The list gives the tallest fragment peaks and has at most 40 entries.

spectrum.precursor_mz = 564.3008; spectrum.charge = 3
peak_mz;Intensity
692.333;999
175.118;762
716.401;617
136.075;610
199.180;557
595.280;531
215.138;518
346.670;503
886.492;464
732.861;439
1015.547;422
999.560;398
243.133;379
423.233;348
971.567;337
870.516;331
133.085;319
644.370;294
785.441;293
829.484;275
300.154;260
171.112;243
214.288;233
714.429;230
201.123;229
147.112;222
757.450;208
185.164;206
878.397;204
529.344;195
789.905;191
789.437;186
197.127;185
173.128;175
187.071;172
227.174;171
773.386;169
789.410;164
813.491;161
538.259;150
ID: IIARPYVGEPGN(deam)FTR (0.98)
Modified residues: deamidation on N12
Elemental formula: C77H119N21O22
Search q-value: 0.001
Annotated peaks:
136.075  imm Y
175.118  y1
187.071  int. GE
199.180  a2
227.174  b2
346.670  y6²⁺
423.233  y3
538.259  y4
595.280  y5
692.333  y6
714.429  b6
732.861  y13²⁺
789.410  y14²⁺
789.905  y14²⁺ isotope
813.491  b7
870.516  b8
878.397  y8
971.567  a9
999.560  b9

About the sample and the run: Protease for the digest: trypsin. Source instrument: Q Exactive.